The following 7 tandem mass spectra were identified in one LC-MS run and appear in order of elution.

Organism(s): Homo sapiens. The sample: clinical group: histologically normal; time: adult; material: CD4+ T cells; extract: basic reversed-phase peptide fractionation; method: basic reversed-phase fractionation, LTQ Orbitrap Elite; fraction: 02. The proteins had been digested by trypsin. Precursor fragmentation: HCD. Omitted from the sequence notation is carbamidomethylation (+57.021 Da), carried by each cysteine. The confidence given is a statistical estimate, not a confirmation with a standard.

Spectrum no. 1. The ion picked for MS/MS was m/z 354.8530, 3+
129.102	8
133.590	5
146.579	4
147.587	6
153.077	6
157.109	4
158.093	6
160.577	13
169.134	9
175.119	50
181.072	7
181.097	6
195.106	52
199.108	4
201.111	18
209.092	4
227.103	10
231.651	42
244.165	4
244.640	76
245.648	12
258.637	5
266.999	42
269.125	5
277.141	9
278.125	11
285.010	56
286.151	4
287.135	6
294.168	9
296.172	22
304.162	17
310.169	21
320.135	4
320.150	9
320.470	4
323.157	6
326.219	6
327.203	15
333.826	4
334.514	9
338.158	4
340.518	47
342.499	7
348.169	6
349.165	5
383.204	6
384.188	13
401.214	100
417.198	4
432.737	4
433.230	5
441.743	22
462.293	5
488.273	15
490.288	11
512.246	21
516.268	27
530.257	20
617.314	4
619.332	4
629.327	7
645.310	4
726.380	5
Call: (carb)-HRPVEPER (prob. 0.99)
Mods: carbamylation on the N-terminus | Calculated mass: 1061.5366 Da | Matched intensity: 43% | Cleavages seen: 7 of 7 | Source protein: Large ribosomal subunit protein bL19m (MRPL19, P49406) | Order not shown by the fragments: none
Fragment assignments: 153.077 -> a_1 | 157.109 -> y_1-18 | 158.093 -> y_1-17 | 160.577 -> b_2-17^2 | 175.119 -> y_1 | 181.072 -> b_1 | 199.108 -> internal EP-28 | 201.111 -> y_3^2 | 209.092 -> internal EP-18 | 227.103 -> internal EP | 258.637 -> b_4-17^2 | 286.151 -> y_2-18 | 287.135 -> y_2-17 | 304.162 -> y_2 | 320.150 -> b_2-17 | 323.157 -> b_5-17^2 | 383.204 -> y_3-18 | 384.188 -> y_3-17 | 401.214 -> y_3 | 417.198 -> b_3-17 | 432.737 -> y_7-18^2 | 433.230 -> y_7-17^2 | 441.743 -> y_7^2 | 512.246 -> y_4-18 | 516.268 -> b_4-17 | 530.257 -> y_4 | 629.327 -> y_5 | 645.310 -> b_5-17 | 726.380 -> y_6

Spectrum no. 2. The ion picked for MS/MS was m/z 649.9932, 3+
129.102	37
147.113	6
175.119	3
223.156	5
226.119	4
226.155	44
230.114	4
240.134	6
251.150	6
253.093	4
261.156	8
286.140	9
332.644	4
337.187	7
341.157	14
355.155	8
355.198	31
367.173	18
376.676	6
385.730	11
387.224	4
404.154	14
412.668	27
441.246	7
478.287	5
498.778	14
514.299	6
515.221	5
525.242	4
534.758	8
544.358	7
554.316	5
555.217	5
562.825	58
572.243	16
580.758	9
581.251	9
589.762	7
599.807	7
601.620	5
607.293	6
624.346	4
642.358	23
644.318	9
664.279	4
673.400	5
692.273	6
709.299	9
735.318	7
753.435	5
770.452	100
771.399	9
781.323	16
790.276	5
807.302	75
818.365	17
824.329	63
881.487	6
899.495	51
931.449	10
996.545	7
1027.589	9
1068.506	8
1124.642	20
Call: (carb)-RGEEGHDPKEPEQLRK (prob. 0.99)
Mods: carbamylation on the N-terminus | Calculated mass: 1946.9559 Da | Matched intensity: 73% | Cleavages seen: 10 of 15 | Source protein: Heterogeneous nuclear ribonucleoprotein A3 (HNRNPA3, P51991) | Order not shown by the fragments: R1-E4, Q13-R15
Fragment assignments: 129.102 -> y_1-18 | 147.113 -> y_1 | 226.155 -> internal PK | 253.093 -> internal HD | 337.187 -> internal PKE-18 | 355.155 -> b_6^2 | 355.198 -> internal PKE | 385.730 -> y_6^2 | 404.154 -> b_7-17^2 | 412.668 -> b_7^2 | 441.246 -> y_7-18^2 | 514.299 -> y_8^2 | 515.221 -> b_4 | 525.242 -> b_9^2 | 544.358 -> y_4 | 554.316 -> y_9-17^2 | 555.217 -> b_5-17 | 562.825 -> y_9^2 | 572.243 -> b_5 | 580.758 -> b_10-18^2 | 581.251 -> b_10-17^2 | 589.762 -> b_10^2 | 624.346 -> internal PEQLR | 644.318 -> p-17^3 | 673.400 -> y_5 | 692.273 -> b_6-17 | 709.299 -> b_6 | 770.452 -> y_6 | 807.302 -> b_7-17 | 824.329 -> b_7 | 881.487 -> y_7-18 | 899.495 -> y_7 | 1027.589 -> y_8 | 1124.642 -> y_9

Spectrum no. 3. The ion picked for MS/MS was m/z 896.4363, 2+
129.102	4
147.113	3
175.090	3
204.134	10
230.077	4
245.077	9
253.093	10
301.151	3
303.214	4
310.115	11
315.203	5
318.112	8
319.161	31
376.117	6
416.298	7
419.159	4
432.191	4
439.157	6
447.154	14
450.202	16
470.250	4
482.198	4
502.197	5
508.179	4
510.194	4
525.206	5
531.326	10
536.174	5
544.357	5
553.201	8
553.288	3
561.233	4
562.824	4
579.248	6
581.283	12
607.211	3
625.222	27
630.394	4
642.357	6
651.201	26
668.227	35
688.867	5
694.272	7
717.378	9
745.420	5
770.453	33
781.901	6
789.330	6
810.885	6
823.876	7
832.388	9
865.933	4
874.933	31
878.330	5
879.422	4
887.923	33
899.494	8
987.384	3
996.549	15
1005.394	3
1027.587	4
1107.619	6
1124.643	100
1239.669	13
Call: (carb)-GEEGHDPKEPEQLRK (prob. 0.99)
Mods: carbamylation on the N-terminus | Calculated mass: 1790.8547 Da | Matched intensity: 49% | Cleavages seen: 12 of 14 | Source protein: Heterogeneous nuclear ribonucleoprotein A3 (HNRNPA3, P51991) | Order not shown by the fragments: G1-E2, P10-E11
Fragment assignments: 129.102 -> y_1-18 | 147.113 -> y_1 | 230.077 -> b_2 | 253.093 -> internal HD | 303.214 -> y_2 | 310.115 -> internal GHD | 416.298 -> y_3 | 439.157 -> internal EGHD | 525.206 -> a_5 | 544.357 -> y_4 | 553.201 -> b_5 | 562.824 -> y_9^2 | 668.227 -> b_6 | 688.867 -> y_11^2 | 717.378 -> y_12^2 | 770.453 -> y_6 | 781.901 -> y_13^2 | 887.923 -> p-17^2 | 899.494 -> y_7 | 1005.394 -> b_9-17 | 1027.587 -> y_8 | 1107.619 -> y_9-17 | 1124.643 -> y_9 | 1239.669 -> y_10

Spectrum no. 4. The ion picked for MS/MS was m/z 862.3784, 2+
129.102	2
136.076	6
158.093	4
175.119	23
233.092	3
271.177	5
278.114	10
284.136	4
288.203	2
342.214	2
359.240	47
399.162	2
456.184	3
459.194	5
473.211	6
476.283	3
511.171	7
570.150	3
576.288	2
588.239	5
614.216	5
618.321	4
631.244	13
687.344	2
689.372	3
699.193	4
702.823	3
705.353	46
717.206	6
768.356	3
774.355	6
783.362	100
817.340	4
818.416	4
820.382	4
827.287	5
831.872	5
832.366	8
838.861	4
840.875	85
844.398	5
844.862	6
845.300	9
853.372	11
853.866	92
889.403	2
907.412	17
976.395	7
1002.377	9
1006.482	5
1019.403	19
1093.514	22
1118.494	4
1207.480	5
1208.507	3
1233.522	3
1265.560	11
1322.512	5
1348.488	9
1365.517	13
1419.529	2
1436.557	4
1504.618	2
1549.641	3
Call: (carb)-DSGRGDSVSDSGSDALR (prob. 0.99)
Mods: carbamylation on the N-terminus | Calculated mass: 1722.7405 Da | Matched intensity: 68% | Cleavages seen: 11 of 16 | Source protein: Programmed cell death protein 4 (PDCD4, Q53EL6) | Order not shown by the fragments: S2-R4, G5-D6, G12-D14
Fragment assignments: 158.093 -> y_1-17 | 175.119 -> y_1 | 271.177 -> y_2-17 | 288.203 -> y_2 | 342.214 -> y_3-17 | 359.240 -> y_3 | 459.194 -> b_4 | 614.216 -> b_6-17 | 618.321 -> y_6 | 631.244 -> b_6 | 687.344 -> y_7-18 | 702.823 -> y_14-17^2 | 705.353 -> y_7 | 774.355 -> y_16-18^2 | 783.362 -> y_16^2 | 817.340 -> b_8 | 820.382 -> y_8 | 853.372 -> p-18^2 | 853.866 -> p-17^2 | 889.403 -> y_9-18 | 907.412 -> y_9 | 1002.377 -> b_10-17 | 1006.482 -> y_10 | 1019.403 -> b_10 | 1093.514 -> y_11 | 1265.560 -> y_13 | 1348.488 -> b_14-17 | 1365.517 -> b_14 | 1419.529 -> b_15-17 | 1436.557 -> b_15 | 1549.641 -> b_16

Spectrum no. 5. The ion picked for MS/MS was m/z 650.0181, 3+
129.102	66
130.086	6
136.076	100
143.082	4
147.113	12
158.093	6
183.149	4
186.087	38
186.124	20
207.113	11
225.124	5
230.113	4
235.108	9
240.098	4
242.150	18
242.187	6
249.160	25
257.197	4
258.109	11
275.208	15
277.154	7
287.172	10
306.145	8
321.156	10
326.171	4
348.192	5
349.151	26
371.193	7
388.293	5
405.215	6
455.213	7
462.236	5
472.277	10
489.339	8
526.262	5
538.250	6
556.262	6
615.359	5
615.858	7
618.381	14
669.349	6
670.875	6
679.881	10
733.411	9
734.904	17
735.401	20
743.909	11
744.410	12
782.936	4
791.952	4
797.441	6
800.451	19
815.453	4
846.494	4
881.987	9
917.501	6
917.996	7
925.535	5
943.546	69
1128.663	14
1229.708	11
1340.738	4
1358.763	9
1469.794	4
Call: (carb)-AAYLQETGKPLDETLKK (prob. 0.99)
Mods: carbamylation on the N-terminus | Calculated mass: 1947.0313 Da | Matched intensity: 94% | Cleavages seen: 15 of 16 | Source protein: Annexin A1 (ANXA1, P04083) | Order not shown by the fragments: G8-K9
Fragment assignments: 129.102 -> y_1-18 | 130.086 -> y_1-17 | 136.076 -> imm. Y | 147.113 -> y_1 | 158.093 -> a_2 | 186.087 -> b_2 | 186.124 -> internal GK | 207.113 -> internal AY-28 | 230.113 -> internal QE-28 | 235.108 -> internal AY | 240.098 -> internal QE-18 | 242.150 -> internal LQ | 242.187 -> internal LK | 249.160 -> internal YL-28 | 257.197 -> y_2-18 | 258.109 -> internal QE | 275.208 -> y_2 | 277.154 -> internal YL | 287.172 -> internal TGK | 321.156 -> a_3 | 326.171 -> internal PLD | 348.192 -> internal AYL | 349.151 -> b_3 | 371.193 -> internal LQE | 388.293 -> y_3 | 405.215 -> internal YLQ | 455.213 -> internal PLDE | 462.236 -> b_4 | 472.277 -> y_8^2 | 489.339 -> y_4 | 556.262 -> internal PLDET | 615.359 -> y_11^2 | 615.858 -> y_11^2 isotope | 618.381 -> y_5 | 669.349 -> internal PLDETL | 670.875 -> y_12-18^2 | 679.881 -> y_12^2 | 733.411 -> y_6 | 734.904 -> y_13-18^2 | 735.401 -> y_13-17^2 | 743.909 -> y_13^2 | 744.410 -> y_13^2 isotope | 800.451 -> y_14^2 | 846.494 -> y_7 | 881.987 -> y_15^2 | 917.501 -> y_16^2 | 917.996 -> y_16^2 isotope | 925.535 -> y_8-18 | 943.546 -> y_8 | 1128.663 -> y_10 | 1229.708 -> y_11 | 1340.738 -> y_12-18 | 1358.763 -> y_12 | 1469.794 -> y_13-17

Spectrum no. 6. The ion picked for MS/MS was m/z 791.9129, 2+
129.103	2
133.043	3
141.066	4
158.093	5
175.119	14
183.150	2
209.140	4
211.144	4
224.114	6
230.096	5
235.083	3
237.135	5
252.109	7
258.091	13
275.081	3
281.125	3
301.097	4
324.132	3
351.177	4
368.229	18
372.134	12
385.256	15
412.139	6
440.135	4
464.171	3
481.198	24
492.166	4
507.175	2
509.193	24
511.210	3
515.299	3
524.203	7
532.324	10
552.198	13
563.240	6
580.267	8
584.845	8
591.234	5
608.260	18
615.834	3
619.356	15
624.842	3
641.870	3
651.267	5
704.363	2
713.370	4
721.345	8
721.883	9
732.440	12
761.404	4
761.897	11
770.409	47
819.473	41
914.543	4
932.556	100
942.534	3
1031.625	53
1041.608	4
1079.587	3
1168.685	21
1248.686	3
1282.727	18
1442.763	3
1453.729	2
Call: (carb)-PCNHVLSLSFPIR (prob. 0.99)
Mods: carbamylation on the N-terminus | Calculated mass: 1581.8086 Da | Matched intensity: 65% | Cleavages seen: 11 of 12 | Order not shown by the fragments: P11-I12
Fragment assignments: 133.043 -> imm. C(cam) | 141.066 -> b_1 | 158.093 -> y_1-17 | 175.119 -> y_1 | 183.150 -> internal PI-28 | 209.140 -> internal HV-28 | 211.144 -> internal PI | 224.114 -> internal NH-28 | 237.135 -> internal HV | 252.109 -> internal NH | 275.081 -> internal CN | 301.097 -> b_2 | 351.177 -> internal NHV | 368.229 -> y_3-17 | 385.256 -> y_3 | 412.139 -> internal CNH | 511.210 -> internal CNHV | 515.299 -> y_4-17 | 524.203 -> a_4 | 532.324 -> y_4 | 552.198 -> b_4 | 584.845 -> y_10^2 | 619.356 -> y_5 | 641.870 -> y_11^2 | 651.267 -> b_5 | 713.370 -> y_12-17^2 | 721.883 -> y_12^2 | 732.440 -> y_6 | 819.473 -> y_7 | 914.543 -> y_8-18 | 932.556 -> y_8 | 1031.625 -> y_9 | 1168.685 -> y_10 | 1282.727 -> y_11 | 1442.763 -> y_12

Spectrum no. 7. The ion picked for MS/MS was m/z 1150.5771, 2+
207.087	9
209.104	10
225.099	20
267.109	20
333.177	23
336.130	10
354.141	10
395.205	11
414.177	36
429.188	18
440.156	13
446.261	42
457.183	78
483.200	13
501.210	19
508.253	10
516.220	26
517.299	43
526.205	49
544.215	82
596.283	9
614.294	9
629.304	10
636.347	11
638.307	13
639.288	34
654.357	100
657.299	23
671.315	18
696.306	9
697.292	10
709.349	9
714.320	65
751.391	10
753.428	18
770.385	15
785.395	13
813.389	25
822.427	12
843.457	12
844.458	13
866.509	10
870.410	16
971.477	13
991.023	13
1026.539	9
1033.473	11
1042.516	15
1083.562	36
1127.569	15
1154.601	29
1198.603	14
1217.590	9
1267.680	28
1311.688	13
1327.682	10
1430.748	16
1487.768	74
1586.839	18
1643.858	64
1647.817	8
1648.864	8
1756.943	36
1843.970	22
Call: (carb)-FEHSLGVGYLAGCLVHALGEK (prob. 0.99)
Mods: carbamylation on the N-terminus | Calculated mass: 2299.1419 Da | Matched intensity: 79% | Cleavages seen: 17 of 20 | Source protein: Deoxynucleoside triphosphate triphosphohydrolase SAMHD1 (SAMHD1, Q9Y3Z3) | Order not shown by the fragments: F1-E2, G19-K21
Fragment assignments: 207.087 -> internal HS-18 | 209.104 -> internal HA | 225.099 -> internal HS | 267.109 -> internal EH | 333.177 -> y_3 | 336.130 -> internal EHS-18 | 354.141 -> internal EHS | 395.205 -> internal HSLG | 429.188 -> a_3 | 446.261 -> y_4 | 457.183 -> b_3 | 516.220 -> a_4 | 517.299 -> y_5 | 526.205 -> b_4-18 | 544.215 -> b_4 | 629.304 -> a_5 | 636.347 -> y_6-18 | 639.288 -> b_5-18 | 654.357 -> y_6 | 657.299 -> b_5 | 696.306 -> b_6-18 | 714.320 -> b_6 | 753.428 -> y_7 | 785.395 -> a_7 | 813.389 -> b_7 | 822.427 -> y_16^2 | 866.509 -> y_8 | 870.410 -> b_8 | 991.023 -> y_19^2 | 1026.539 -> y_9 | 1033.473 -> b_9 | 1083.562 -> y_10 | 1154.601 -> y_11 | 1217.590 -> b_11 | 1267.680 -> y_12 | 1430.748 -> y_13 | 1487.768 -> y_14 | 1586.839 -> y_15 | 1643.858 -> y_16 | 1756.943 -> y_17 | 1843.970 -> y_18